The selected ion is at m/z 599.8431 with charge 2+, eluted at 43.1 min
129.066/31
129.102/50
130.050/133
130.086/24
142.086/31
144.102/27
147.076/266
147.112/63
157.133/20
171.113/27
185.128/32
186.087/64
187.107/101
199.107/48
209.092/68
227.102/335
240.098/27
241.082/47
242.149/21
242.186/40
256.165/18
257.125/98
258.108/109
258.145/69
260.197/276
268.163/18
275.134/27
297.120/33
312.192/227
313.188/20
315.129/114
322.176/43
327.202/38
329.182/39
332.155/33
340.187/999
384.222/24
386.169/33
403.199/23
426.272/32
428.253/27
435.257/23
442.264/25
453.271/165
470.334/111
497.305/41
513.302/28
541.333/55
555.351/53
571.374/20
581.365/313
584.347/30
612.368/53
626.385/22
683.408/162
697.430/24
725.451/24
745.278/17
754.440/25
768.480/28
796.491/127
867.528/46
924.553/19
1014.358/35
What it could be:
1. VAAK[+58.0055]IAALAGQQ, probability 0.75
2. other, probability 0.25
Observed mass: 1197.672 Da
Explained peaks: 129.07 (y1-18), 130.05 (y1-17), 147.08 (y1), 171.11 (b2), 242.15 (b3), 256.17 (IAA internal), 257.13 (y2-18), 258.11 (y2-17), 275.13 (y2), 313.19 (ALAG internal), 315.13 (y3-17), 327.20 (AALA internal), 329.18 (AAK[+58.0055] internal), 332.16 (y3), 386.17 (y4-17), 428.25 (b4), 442.26 (AAK[+58.0055]I internal), 541.33 (b5), 612.37 (b6), 683.41 (b7), 796.49 (b8), 867.53 (b9), 924.55 (b10)

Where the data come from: Organism: Saccharomyces cerevisiae. Proteolysis was carried out with trypsin. Tandem mass spectra were obtained on Orbitrap Fusion.